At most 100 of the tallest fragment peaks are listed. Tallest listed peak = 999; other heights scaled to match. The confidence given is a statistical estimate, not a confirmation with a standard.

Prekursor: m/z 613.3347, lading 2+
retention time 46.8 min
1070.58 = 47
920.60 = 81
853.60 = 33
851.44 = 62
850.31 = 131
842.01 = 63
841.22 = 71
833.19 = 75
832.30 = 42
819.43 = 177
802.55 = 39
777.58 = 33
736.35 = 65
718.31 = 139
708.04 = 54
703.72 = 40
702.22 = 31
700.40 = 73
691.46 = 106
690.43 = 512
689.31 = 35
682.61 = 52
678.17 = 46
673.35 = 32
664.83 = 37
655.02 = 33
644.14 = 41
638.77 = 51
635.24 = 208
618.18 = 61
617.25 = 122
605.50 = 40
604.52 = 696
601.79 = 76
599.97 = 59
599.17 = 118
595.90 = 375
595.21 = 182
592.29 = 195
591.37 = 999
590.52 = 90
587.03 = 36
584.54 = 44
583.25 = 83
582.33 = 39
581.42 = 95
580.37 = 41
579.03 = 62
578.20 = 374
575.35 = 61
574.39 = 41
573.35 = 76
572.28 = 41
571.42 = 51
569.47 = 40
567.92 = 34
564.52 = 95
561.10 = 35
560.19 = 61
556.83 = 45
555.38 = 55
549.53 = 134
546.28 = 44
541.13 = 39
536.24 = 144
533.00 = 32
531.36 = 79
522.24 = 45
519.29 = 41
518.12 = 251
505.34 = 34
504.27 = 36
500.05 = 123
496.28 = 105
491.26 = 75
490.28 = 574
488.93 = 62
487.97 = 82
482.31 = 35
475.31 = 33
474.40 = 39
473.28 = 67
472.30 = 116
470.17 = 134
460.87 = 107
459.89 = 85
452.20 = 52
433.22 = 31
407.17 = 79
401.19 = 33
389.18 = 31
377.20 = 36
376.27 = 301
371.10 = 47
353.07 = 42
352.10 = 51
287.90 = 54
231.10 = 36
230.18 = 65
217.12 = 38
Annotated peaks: y1+ +K(tmt) = 376.27 | y2+ +N = 490.28 | y3+ +T = 591.37 | y4+ +V = 690.43 | y5+ +E = 819.43 | y6+ +T = 920.60 | y6++ = 460.87 | y7++ +A = 496.28 | b4+ = 407.17 | b5+ +E = 536.24 | b6+ +V = 635.24 | b7+ +T = 736.35 | b8+ +N = 850.31 | y2-H2O+ = 472.30 | y3-H2O+ = 573.35 | y4-NH3+ = 673.35 | b2-H2O+ = 217.12 | b4-H2O+ = 389.18 | b5-H2O+ = 518.12 | b6-H2O+ = 617.25 | b7-H2O+ = 718.31 | b8-H2O+ = 832.30 | precursor-H2O++ = 604.52 | y1+ 13C = 377.20 | y2+ 13C = 491.26 | b5-H2O+ 13C = 519.29 | y3+ 13C = 592.29 | b6-H2O+ 13C = 618.18 | y4+ 13C = 691.46 | b8+ 13C = 851.44
Leading candidate: FSATEVTNK(tmt)
ID confidence: 99%
Mods: a TMT 6/10/11-plex tag on K9 | Chemical formula: C51[13C]4H89N12[15N]O18 | Explained intensity: 55% | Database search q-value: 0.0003 | Source protein: Cell cycle and apoptosis regulator protein 2 (CCAR2, Q8N163) | Species: Homo sapiens | Precursor neutral mass: 1224.655 Da | Stretches of unproven order: F1-S2

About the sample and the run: Sample: Homo sapiens. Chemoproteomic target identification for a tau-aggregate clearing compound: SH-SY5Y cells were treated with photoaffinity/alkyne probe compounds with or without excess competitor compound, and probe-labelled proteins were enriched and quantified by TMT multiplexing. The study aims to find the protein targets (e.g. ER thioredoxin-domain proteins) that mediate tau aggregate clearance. Experimental condition: strain: SH-SY5Y; material: cell lysate; extract: streptavidin enrichment of probe-labelled proteins. Digestion protease: trypsin. Tandem mass spectra were obtained on Orbitrap Fusion Lumos by means of CID fragmentation. The fragment scans are low resolution (about ±0.5 m/z).